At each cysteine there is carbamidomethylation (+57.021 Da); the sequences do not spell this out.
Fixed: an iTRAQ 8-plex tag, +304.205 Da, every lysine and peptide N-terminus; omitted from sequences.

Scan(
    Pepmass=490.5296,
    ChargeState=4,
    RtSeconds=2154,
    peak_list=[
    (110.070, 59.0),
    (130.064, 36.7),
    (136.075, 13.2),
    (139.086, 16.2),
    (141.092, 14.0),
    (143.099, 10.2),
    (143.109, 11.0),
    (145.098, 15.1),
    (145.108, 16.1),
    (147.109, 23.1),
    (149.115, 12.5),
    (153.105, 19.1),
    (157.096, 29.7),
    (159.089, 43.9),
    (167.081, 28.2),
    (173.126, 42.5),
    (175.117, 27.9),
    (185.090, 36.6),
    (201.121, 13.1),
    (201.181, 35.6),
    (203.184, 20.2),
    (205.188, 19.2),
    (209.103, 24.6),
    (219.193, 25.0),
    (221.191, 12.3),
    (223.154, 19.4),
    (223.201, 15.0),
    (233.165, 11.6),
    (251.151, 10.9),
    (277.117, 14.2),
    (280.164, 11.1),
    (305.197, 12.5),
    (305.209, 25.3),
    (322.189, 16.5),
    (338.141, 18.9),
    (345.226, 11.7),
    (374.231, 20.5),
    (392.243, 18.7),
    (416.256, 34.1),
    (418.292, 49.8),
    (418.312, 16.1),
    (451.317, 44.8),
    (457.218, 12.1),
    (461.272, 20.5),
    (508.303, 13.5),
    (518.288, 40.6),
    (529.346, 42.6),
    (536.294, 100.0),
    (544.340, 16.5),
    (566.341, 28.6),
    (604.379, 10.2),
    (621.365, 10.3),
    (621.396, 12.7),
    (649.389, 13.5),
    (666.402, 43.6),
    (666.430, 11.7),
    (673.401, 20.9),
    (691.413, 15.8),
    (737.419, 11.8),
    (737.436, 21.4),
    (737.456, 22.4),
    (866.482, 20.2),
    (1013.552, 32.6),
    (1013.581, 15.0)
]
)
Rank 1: SSGLPSIFEAHIAGLR
Reliability: secure
Modifications: only the fixed ones
Elemental formula: C81[13C]7H143N24[15N]O25
Monoisotopic mass: 1958.0892 Da
Error: +0.0 ppm
Explained intensity: 36%
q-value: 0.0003
Species: Felis catus
Stretches of unproven order: S2-G3, P5-I7, G14-L15
Annotated peaks:
110.070 → H immonium
175.117 → y1
305.209 → tag ion
322.189 → int. AHI
345.226 → y3
392.243 → b1
416.256 → y4
461.272 → b2-H2O
508.303 → a3
518.288 → b3-H2O
529.346 → y5
536.294 → b3
649.389 → b4
666.402 → y6
737.436 → y7
866.482 → y8
1013.552 → y9

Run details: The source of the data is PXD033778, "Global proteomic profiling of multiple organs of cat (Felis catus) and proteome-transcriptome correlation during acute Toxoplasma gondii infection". Sample from Felis catus. The sample: time: 7 days post-infection. Peptides were produced with trypsin as the protease. The instrument was TripleTOF 5600.